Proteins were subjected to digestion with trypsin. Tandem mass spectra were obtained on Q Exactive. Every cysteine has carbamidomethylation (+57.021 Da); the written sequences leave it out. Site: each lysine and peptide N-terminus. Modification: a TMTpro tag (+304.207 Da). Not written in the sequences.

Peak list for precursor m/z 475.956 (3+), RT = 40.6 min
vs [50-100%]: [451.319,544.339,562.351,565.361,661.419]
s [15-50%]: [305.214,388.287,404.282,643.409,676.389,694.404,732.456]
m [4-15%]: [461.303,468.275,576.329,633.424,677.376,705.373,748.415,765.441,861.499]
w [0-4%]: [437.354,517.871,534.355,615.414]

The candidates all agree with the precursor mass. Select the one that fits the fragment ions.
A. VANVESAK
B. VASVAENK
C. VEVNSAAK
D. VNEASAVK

B, namely VASVAENK. Matched b and y ions per candidate: 2 for A, 9 for B, 2 for C and 2 for D.

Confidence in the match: 99%
Assignments: y1 (451.319); y2 (565.361); y3 (694.404); y4 (765.441); b1 (404.282); b3 (562.351); b4 (661.419); b5 (732.456); b6 (861.499); y3-H2O (676.389); y3-NH3 (677.376); y4-NH3 (748.415); b3-H2O (544.339); b4-H2O (643.409); a3 (534.355); a4 (633.424); cleaved tag (305.214)